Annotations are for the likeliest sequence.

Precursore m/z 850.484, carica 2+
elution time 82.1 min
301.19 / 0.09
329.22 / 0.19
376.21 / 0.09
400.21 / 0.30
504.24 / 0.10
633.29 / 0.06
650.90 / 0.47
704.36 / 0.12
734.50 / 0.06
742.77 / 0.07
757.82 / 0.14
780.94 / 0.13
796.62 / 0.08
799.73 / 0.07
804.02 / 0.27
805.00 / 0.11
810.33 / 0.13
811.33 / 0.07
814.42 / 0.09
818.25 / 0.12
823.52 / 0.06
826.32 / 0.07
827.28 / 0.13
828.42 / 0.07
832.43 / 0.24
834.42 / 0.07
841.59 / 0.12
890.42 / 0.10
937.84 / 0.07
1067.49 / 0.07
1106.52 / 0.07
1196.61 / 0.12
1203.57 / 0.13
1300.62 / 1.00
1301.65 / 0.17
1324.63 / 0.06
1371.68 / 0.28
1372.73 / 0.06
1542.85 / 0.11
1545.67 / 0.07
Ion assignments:
376.21 y1 +K[+229.1629]
504.24 y2 +Q
633.29 y3 +E
704.36 y4 +A
890.42 y6 +SV
1106.52 y8 +SE
1203.57 y9 +P
1300.62 y10 +P
650.90 y10++
1371.68 y11 +A
329.22 b1 +[+229.1629]-V
400.21 b2 +A
810.33 b6
1067.49 b9 +SVA
1196.61 b10 +E
1324.63 b11 +Q
301.19 a1
841.59 p-H2O++
811.33 b6 13C
1301.65 y10 13C
1372.73 y11 13C
Sequences that fit:
1. [+229.1629]-VAPPSESVAEQK[+229.1629], 99%
PTMs: a TMT 6/10/11-plex tag on the N-terminus and a TMT 6/10/11-plex tag on K12; Molecular formula: C69[13C]8H128N16[15N]2O24; Calculated mass: 1698.9558 Da; Share of listed intensity explained: 65%; Bonds covered: 9 of 11; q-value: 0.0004; From protein: Consortin (Cnst, Q8CBC4); Position in protein: 408-419; Species: Mus musculus; Order not shown by the fragments: S5-E6, S7-V8

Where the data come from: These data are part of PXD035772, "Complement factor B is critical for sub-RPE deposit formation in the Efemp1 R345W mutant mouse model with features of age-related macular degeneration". Origin (species): Mus musculus. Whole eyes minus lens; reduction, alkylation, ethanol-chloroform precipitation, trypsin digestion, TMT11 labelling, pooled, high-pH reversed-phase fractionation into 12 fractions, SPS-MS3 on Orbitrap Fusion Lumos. The digestion used trypsin. Spectra from Orbitrap Fusion Lumos, fragmentation method CID. MS2 resolution: low (0.5 m/z tolerance).